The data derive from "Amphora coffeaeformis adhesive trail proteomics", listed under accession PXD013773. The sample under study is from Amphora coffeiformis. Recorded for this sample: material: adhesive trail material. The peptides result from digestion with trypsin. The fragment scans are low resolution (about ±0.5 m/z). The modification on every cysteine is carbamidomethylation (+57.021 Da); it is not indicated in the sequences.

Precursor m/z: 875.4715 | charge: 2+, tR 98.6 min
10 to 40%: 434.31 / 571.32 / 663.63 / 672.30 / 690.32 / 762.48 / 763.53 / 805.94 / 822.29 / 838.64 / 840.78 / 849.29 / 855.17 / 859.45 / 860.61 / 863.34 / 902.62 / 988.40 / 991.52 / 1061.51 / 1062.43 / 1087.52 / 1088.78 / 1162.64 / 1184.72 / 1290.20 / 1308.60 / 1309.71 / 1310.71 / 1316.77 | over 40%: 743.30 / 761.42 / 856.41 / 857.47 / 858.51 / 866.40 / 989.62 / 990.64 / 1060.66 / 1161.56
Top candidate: AGSLLFTAINVNDSVTK
Assignment confidence: highly likely
Modifications: none | Chemical formula: C77H128N20O26 | Theoretical neutral mass: 1748.9309 Da | Mass error: -1.4 ppm | Explained intensity: 53% | Source protein: Adenosylhomocysteinase (ACOF00016_LOCUS9162, A0A7S3L4Z1) | Position in protein: 217-233 | Precursor neutral mass: 1748.928 Da | Order taken from the database: A1-L5, I9-N10, N12-D13, S14-K17
Matched peaks:
434.31: y(4)
571.32: b(6)-H2O
663.63: y(6)
672.30: b(7)-H2O
690.32: b(7)
761.42: b(8)
866.40: prec-H2O++
988.40: b(10)
989.62: y(9)
990.64: y(9) isotope
1060.66: y(10)
1061.51: y(10) isotope
1087.52: b(11)
1161.56: y(11)
1162.64: y(11) isotope
1184.72: b(12)-NH3
1308.60: y(12)
1309.71: y(12) isotope
1316.77: b(13)